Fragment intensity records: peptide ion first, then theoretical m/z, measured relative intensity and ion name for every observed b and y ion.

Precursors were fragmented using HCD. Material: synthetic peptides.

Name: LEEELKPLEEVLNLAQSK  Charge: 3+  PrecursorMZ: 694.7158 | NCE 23
147.11	19	y1
234.14	22	y2
243.13	100	b2
362.20	16	y3
372.18	18	b3
387.23	17	y7 2+
433.24	45	y4
436.76	6	y8 2+
501.22	11	b4
541.29	6	b9 2+
546.32	13	y5
605.81	41	b10 2+
614.30	29	b5
655.35	42	b11 2+
660.37	82	y6
670.87	16	y12 2+
711.89	12	b12 2+
734.92	10	y13 2+
768.91	16	b13 2+
773.45	55	y7
791.46	24	y14 2+
839.45	15	b7
855.99	12	y15 2+
920.51	95	y16 2+
985.03	34	y17 2+
1210.62	17	b10
1309.69	14	b11

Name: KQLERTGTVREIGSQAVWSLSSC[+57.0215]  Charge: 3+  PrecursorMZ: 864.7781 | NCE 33
179.05	100	y1
266.08	48	y2
353.11	14	y3
466.20	3	y4
649.86	3	b11 2+
739.31	3	y6
778.43	3	b14 2+
842.46	12	b15 2+
877.98	34	b16 2+
927.51	44	b17 2+
1020.55	17	b18 2+
1064.07	13	b19 2+
1164.13	5	b21 2+

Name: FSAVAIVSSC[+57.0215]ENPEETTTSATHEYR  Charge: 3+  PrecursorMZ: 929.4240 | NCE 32
175.12	56	y1
235.11	22	b2
306.14	52	b3
338.18	41	y2
405.21	15	b4
467.22	31	y3
476.25	54	b5
589.33	23	b6
705.33	39	y5
761.34	56	y13 2+
776.37	38	y6
863.40	56	y7
964.45	31	y8
1006.42	30	y17 2+
1049.93	38	y18 2+
1065.50	42	y9
1099.47	52	y19 2+
1166.54	59	y10
1295.59	36	y11
1521.68	100	y13

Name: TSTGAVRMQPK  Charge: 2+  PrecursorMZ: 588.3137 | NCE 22
189.09	5	b2
244.17	79	y2
443.75	4	y8 2+
494.27	45	y9 2+
515.26	7	b10 2+
537.79	24	y10 2+
758.43	9	y6
886.49	20	y8
932.46	100	b9
987.54	6	y9

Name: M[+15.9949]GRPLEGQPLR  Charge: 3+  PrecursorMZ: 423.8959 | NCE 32
175.12	36	y1
181.09	1	b3 2+
193.13	15	y3 2+
205.06	1	b2
229.61	1	b4 2+
286.15	1	b5 2+
288.20	11	y2
350.68	4	b6 2+
361.17	7	b3
379.19	3	b7 2+
385.26	100	y3
455.26	2	y8 2+
458.22	1	b4
513.31	4	y4
533.31	1	y9 2+
561.82	16	y10 2+
570.34	31	y5
571.30	12	b5
699.38	8	y6
700.34	9	b6
757.37	9	b7
812.46	1	y7
885.42	2	b8
909.52	4	y8

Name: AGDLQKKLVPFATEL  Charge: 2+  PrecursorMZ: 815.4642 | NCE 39
129.07	14	b2
132.10	12	y1
244.09	100	b3
261.14	7	y2
357.18	34	b4
362.19	5	y3
427.76	2	b8 2+
433.23	1	y4
477.29	3	b9 2+
485.24	22	b5
525.82	1	b10 2+
599.35	1	b11 2+
613.33	9	b6
677.35	8	y6
741.43	12	b7
751.43	1	y13 2+
776.42	1	y7
854.51	18	b8
953.58	18	b9
1145.69	1	y10
1197.70	1	b11

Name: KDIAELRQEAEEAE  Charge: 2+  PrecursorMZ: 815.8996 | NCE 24
148.06	6	y1
219.10	10	y2
244.13	9	b2
348.14	5	y3
357.21	7	b3
428.25	4	b4
477.18	3	y4
542.29	3	b9 2+
548.22	3	y5
557.29	6	b5
577.81	7	b10 2+
642.33	29	b11 2+
670.38	4	b6
706.85	79	b12 2+
742.37	100	b13 2+
805.32	1	y7
826.48	4	b7
954.54	3	b8
961.42	6	y8
1074.51	7	y9
1083.58	7	b9
1154.62	6	b10
1203.55	4	y10
1274.59	6	y11
1283.66	5	b11
1387.67	4	y12
1502.70	3	y13

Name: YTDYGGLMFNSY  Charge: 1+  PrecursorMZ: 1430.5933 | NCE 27
380.15	23	b3
383.16	10	y3
530.22	19	y4
543.21	12	b4
600.23	7	b5
657.25	24	b6
661.27	23	y5
770.34	100	b7
831.37	7	y7
888.39	15	y8
901.38	77	b8
1048.44	34	b9
1051.46	10	y9
1162.49	12	b10
1249.52	20	b11

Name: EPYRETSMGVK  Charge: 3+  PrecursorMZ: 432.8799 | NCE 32
147.11	98	y1
227.10	8	b2
246.18	21	y2
303.20	83	y3
434.24	62	y4
454.24	63	y8 2+
521.28	100	y5
535.77	27	y9 2+
584.29	8	y10 2+
622.32	19	y6
751.37	7	y7

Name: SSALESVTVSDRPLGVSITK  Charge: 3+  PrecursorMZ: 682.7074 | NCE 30
147.11	26	y1
175.07	13	b2
246.11	36	b3
248.16	18	y2
359.19	16	b4
361.24	6	y3
448.28	7	y4
488.24	6	b5
543.32	4	y10 2+
586.84	17	y11 2+
604.37	5	y6
636.37	9	y12 2+
665.34	12	b13 2+
674.34	14	b7
686.89	49	y13 2+
736.43	19	y14 2+
779.94	82	y15 2+
844.46	100	y16 2+
901.01	46	y17 2+
936.53	26	y18 2+

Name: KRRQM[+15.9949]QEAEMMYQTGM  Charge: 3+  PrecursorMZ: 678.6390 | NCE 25
150.06	28	y1
207.08	30	y2
308.13	27	y3
436.19	6	y4
652.81	19	b10 2+
718.33	55	b11 2+
799.87	63	b12 2+
863.89	100	b13 2+
914.42	22	b14 2+
942.93	29	b15 2+